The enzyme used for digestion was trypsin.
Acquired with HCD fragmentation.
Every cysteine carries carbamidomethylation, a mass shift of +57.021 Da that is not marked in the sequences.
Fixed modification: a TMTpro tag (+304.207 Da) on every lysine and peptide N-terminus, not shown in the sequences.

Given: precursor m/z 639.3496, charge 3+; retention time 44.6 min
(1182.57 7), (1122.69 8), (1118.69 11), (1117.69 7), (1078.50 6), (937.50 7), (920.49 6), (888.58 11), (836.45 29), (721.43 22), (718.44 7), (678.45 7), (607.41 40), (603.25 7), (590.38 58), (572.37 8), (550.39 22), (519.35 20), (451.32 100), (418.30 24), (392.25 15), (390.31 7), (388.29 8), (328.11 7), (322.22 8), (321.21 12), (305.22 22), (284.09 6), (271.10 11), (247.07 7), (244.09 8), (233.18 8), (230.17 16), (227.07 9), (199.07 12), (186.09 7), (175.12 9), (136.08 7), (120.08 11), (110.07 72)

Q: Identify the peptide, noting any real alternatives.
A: ITAMDTEDQGVK 99%

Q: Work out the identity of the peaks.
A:
186.09 → int QG
244.09 → int DQ
247.07 → int MD
305.22 → tag ion
390.31 → a1
418.30 → b1
451.32 → y1
519.35 → b2
550.39 → y2
572.37 → b3-H2O
590.38 → b3
607.41 → y3
718.44 → y4-NH3
721.43 → b4
836.45 → b5
937.50 → b6

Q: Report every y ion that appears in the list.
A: y1, y2 and y3.

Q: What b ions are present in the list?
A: b1, b2, b3, b4, b5 and b6.

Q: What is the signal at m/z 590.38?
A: That peak, m/z 590.38, is b3: the first 3 residues (ITA), charge 1+.

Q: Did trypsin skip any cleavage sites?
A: It has none.